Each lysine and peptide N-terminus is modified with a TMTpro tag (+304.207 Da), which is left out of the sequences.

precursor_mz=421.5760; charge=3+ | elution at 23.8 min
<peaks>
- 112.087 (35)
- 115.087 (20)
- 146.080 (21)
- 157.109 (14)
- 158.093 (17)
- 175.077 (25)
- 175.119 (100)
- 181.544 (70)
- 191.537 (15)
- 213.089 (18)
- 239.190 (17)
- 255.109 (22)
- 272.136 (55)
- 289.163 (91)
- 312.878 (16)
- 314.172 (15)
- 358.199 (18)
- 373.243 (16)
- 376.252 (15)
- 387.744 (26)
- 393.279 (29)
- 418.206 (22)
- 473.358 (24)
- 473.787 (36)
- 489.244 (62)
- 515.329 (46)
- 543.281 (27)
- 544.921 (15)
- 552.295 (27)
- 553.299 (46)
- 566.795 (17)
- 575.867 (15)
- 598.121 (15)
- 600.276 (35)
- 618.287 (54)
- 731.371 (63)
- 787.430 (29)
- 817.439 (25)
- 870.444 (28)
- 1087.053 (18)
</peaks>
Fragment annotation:
175.119	y1
289.163	y2
418.206	y3
489.244	y4
618.287	y5
731.371	y6
376.252	b1
387.744	b4++
157.109	y1-H2O
158.093	y1-NH3
272.136	y2-NH3
600.276	y5-H2O
870.444	y7-NH3
515.329	b2-NH3
314.172	internal IEA
112.087	immonium R-NH3
Best hit: ARIEAENR
Match confidence: 0.99
Modifications: only the fixed ones | Formula: C46[13C]7H92N16[15N]2O17 | Error: -0.1 ppm | Intensity explained: 54% | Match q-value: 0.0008 | Organism: Mus musculus | Precursor neutral mass: 1261.706 Da | Stretches of unproven order: none

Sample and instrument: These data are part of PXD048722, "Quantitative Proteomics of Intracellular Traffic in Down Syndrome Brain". Source organism: Mus musculus. Sample details: strain: Ts65Dn x B6C3F1 offspring; material: cerebral cortex synaptic fraction; extract: Triton-insoluble synaptic fraction. The enzyme used for digestion was trypsin. The experiment used Orbitrap Fusion as its mass spectrometer.